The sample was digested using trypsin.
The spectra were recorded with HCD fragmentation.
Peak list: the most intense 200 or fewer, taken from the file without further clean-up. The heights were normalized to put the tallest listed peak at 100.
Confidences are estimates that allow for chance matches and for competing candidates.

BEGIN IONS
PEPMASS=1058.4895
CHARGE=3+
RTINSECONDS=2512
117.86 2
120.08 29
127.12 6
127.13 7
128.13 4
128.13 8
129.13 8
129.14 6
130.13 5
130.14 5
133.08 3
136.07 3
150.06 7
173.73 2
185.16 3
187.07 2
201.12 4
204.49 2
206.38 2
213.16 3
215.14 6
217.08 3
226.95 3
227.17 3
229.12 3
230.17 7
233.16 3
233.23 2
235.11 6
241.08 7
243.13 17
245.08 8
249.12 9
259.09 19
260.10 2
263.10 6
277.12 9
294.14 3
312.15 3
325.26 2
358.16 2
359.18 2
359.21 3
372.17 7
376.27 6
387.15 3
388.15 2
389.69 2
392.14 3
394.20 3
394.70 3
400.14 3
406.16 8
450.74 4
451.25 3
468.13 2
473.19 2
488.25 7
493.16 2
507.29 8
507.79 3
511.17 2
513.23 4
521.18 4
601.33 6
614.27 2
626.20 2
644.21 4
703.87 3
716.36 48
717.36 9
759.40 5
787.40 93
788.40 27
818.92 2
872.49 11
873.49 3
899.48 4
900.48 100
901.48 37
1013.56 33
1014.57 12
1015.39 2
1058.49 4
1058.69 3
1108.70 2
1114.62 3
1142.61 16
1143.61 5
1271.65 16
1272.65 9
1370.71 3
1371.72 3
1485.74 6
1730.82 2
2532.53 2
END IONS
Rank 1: [+229.1629]-EELDAIIEEVDEDGSGTIDFEEFLVM
Estimated confidence: 99%
Mods: a TMT 6/10/11-plex tag on the N-terminus
Mass error: -8.5 ppm
Share of listed intensity explained: 86%
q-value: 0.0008
Peptide ends: one end was not made by the enzyme
Fragment ions:
  150.06 y1
  249.12 y2
  359.21 b1
  488.25 b2
  601.33 b3
  716.36 b4
  787.40 b5
  900.48 b6
  1013.56 b7
  1142.61 b8
  1271.65 b9
  1370.71 b10
  1485.74 b11
  759.40 a5
  872.49 a6
  1114.62 a8
  1058.49 parent^3+
  185.16 LV-CO internal
  187.07 DA internal
  201.12 LD-CO internal
  213.16 LV internal
  215.14 TI internal
  217.08 DE-CO internal
  227.17 II internal
  229.12 LD internal
  235.11 DF-CO internal
  241.08 EE-H2O internal
  243.13 EL internal
  245.08 DE internal
  259.09 EE internal
  263.10 DF internal
  277.12 FE internal
  358.16 ELD internal
  372.17 IEE internal
  388.15 FEE-H2O internal
  392.14 DFE internal
  406.16 FEE internal
  473.19 EEVD internal
  521.18 DFEE internal
  120.08 immonium F
  230.17 cleaved tag
  127.12 reporter ion
  127.13 reporter ion
  128.13 reporter ion
  128.13 reporter ion
  129.13 reporter ion
  129.14 reporter ion
  130.13 reporter ion
  130.14 reporter ion
  260.10 EE internal isotope
  717.36 b4 isotope
  788.40 b5 isotope
  873.49 a6 isotope
  901.48 b6 isotope
  1014.57 b7 isotope
  1143.61 b8 isotope
  1272.65 b9 isotope
  1371.72 b10 isotope